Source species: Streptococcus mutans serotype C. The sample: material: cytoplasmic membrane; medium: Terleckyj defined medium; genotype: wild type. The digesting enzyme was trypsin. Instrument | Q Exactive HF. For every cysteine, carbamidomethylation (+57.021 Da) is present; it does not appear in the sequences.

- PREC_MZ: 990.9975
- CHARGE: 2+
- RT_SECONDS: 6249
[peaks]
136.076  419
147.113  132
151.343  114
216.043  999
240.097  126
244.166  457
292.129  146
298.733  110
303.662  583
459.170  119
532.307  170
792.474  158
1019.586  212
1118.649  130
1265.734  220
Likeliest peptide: IDDDEQFVLNFLKQEK (confidence 0.90)
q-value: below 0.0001; Protein's organism: Streptococcus mutans; Neutral mass: 1979.980 Da
What each peak is:
1265.734	y10
1019.586	y8
532.307	y4
792.474	y6
147.113	y1
1118.649	y9
459.170	b4